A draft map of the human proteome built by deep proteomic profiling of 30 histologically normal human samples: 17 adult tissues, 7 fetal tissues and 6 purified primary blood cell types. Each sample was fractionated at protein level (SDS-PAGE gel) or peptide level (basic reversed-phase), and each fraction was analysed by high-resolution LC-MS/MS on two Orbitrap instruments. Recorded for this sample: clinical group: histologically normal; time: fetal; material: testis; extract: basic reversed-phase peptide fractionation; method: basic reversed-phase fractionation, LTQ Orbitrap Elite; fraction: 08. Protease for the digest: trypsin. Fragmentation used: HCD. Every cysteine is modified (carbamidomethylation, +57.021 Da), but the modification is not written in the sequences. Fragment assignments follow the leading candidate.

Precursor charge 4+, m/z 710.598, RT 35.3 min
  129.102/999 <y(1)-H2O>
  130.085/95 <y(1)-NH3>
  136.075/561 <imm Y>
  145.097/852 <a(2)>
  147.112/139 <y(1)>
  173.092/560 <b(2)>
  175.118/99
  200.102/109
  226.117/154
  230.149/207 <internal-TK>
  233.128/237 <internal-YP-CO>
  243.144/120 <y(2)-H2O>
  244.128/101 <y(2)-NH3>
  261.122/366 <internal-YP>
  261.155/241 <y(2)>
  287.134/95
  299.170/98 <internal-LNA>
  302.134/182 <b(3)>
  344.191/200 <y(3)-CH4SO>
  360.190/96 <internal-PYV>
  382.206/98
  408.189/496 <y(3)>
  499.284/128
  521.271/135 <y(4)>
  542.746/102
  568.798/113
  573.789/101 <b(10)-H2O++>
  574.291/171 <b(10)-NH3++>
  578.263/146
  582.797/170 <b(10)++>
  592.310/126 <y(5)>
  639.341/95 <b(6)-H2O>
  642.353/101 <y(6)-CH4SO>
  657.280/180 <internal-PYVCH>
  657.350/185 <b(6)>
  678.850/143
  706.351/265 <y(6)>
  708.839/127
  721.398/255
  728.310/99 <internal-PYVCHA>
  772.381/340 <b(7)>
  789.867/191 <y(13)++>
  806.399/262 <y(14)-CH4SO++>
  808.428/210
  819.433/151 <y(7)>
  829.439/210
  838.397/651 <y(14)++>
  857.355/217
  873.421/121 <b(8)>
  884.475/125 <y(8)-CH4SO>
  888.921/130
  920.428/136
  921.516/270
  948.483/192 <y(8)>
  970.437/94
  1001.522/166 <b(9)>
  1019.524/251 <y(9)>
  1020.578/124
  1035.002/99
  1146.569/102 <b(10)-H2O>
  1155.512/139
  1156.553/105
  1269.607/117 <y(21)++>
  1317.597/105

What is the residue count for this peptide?
The peptide is 24 residues long.

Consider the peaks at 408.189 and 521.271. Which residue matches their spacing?
For a gap of 113.082, the match is leucine or isoleucine (L/I), with residue mass 113.084.

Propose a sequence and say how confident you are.
TAENKLDTKYPYVCHAELNAIM[+15.9949]NK - firm

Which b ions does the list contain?
b2, b3, b6, b7, b8, b9 and b10.

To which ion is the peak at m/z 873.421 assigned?
m/z 873.421 is assigned as b(8), that is, the first 8 residues (TAENKLDT), charge 1+.

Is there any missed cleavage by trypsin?
2 (after K5 and K9).